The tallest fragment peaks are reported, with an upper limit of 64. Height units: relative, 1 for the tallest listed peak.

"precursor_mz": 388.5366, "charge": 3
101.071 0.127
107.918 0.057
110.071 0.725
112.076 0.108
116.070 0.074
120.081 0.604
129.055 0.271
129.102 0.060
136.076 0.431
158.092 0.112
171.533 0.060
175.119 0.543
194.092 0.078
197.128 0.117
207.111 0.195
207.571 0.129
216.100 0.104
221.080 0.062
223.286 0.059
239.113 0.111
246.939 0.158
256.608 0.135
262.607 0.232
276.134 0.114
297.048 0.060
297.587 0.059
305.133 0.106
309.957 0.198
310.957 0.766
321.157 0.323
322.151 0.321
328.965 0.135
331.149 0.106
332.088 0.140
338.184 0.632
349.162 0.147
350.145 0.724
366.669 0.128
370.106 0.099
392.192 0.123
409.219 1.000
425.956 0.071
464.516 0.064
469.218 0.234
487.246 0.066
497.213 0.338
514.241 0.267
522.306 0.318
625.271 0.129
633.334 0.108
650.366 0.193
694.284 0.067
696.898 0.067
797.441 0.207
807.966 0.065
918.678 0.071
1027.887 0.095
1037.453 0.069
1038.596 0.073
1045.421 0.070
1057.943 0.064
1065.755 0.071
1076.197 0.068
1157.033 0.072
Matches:
- QTHFQLAYR [very high]
Modified residues: none; Formula: C53H78N16O14; Error: -0.3 ppm; Share of listed intensity explained: 58%; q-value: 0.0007; Protein: Caspase-2 (CASP2, P42575); Protein positions: 185-193; Taxon: Homo sapiens; Order not fixed by the main ion series: Q1-H3
Peak labels:
175.119: y1
338.184: y2
409.219: y3
522.306: y4
650.366: y5
797.441: y6
514.241: b4
158.092: y1-NH3
321.157: y2-NH3
392.192: y3-NH3
633.334: y5-NH3
349.162: b3-H2O
350.145: b3-NH3
497.213: b4-NH3
625.271: b5-NH3
101.071: a1
239.113: internal TH
276.134: internal FQ
110.071: imm. H
120.081: imm. F
136.076: imm. Y

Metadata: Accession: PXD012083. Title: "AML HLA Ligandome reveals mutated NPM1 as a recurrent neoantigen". The sample was sourced from Homo sapiens. Sample conditions: material: peripheral blood mononuclear cells; clinical group: acute myeloid leukemia; extract: HLA-bound peptides (immunoprecipitation). Proteolytic digestion was not part of the sample preparation. The technique used to fragment the peptides was HCD.